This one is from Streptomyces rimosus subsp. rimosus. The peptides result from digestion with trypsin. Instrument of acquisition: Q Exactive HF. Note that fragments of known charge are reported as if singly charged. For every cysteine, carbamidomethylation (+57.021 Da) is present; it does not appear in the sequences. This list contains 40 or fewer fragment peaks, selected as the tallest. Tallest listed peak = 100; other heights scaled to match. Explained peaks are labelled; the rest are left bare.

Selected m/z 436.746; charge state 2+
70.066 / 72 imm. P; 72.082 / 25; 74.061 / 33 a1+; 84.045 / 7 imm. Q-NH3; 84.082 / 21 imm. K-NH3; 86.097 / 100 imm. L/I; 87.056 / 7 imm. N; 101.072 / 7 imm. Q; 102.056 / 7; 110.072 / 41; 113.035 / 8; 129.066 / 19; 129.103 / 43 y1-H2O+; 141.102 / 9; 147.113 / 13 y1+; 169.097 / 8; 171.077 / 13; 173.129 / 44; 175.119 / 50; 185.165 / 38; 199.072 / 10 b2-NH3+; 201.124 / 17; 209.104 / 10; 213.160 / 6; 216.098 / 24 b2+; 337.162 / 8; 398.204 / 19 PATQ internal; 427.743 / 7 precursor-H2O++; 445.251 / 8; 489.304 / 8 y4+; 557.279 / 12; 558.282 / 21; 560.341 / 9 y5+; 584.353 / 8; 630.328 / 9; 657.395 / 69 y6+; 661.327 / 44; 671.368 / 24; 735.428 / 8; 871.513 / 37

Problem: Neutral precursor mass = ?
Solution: The expression (m/z − 1.00728) × 2 evaluates to 871.477 Da.

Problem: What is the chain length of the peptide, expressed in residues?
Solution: 8 amino acid residues.

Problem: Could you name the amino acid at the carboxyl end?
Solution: Lysine, symbol K.

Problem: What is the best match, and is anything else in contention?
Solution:
- TNPATQIK, probability 0.99

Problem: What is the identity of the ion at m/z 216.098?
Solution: Ion b2+ is the peak at m/z 216.098: the first 2 residues (TN), charge 1+.

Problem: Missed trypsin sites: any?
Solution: No.